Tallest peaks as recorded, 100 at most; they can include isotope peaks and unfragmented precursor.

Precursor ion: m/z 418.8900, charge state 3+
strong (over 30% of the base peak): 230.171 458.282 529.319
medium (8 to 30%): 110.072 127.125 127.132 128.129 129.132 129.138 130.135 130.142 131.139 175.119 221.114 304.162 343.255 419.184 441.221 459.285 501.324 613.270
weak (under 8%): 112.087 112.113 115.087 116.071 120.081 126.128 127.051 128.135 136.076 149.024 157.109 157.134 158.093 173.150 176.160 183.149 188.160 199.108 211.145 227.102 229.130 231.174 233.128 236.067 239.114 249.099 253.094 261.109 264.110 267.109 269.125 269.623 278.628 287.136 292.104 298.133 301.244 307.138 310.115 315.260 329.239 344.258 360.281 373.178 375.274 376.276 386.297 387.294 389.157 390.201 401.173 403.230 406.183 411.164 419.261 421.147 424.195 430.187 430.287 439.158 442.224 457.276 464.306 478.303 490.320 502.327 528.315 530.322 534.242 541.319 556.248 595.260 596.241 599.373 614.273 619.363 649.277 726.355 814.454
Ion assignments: 110.072 immonium H; 112.087 immonium R-NH3; 126.128 reporter ion; 127.125 reporter ion; 127.132 reporter ion; 128.129 reporter ion; 128.135 reporter ion; 129.132 reporter ion; 129.138 reporter ion; 130.135 reporter ion; 130.142 reporter ion; 131.139 reporter ion; 157.109 y1-H2O; 158.093 y1-NH3; 175.119 y1; 221.114 y3^2; 230.171 intact tag; 231.174 intact tag M+1; 239.114 int(HE-CO); 249.099 int(HE-H2O); 253.094 int(DH); 267.109 int(HE); 269.623 y4-H2O^2; 278.628 y4^2; 287.136 y2-NH3; 298.133 y5-H2O^2; 304.162 y2; 307.138 y5^2; 310.115 int(GDH); 315.260 a1; 343.255 b1; 344.258 b1 M+1; 424.195 y3-NH3; 430.287 a2; 439.158 int(GDHE); 441.221 y3; 442.224 y3 M+1; 458.282 b2; 459.285 b2 M+1; 501.324 a3; 502.327 a3 M+1; 529.319 b3; 530.322 b3 M+1; 556.248 y4; 595.260 y5-H2O; 596.241 y5-NH3; 613.270 y5; 614.273 y5 M+1; 726.355 y6; 814.454 b6
Peptide call: (tmt)-LDAIGDHER (90%)
Precursor error: -6.8 ppm | Backbone bonds with an ion: 8 of 8 | Neutral mass: 1253.648 Da | Order taken from the database: none

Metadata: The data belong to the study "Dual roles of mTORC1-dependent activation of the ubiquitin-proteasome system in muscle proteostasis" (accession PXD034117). The sample comes from Mus musculus. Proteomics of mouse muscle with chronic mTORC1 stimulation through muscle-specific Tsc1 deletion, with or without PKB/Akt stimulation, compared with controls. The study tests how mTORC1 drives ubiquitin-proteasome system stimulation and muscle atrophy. Sample conditions: material: skeletal muscle. Enzymatic digestion was performed using trypsin. Tandem mass spectra were obtained on Q Exactive HF.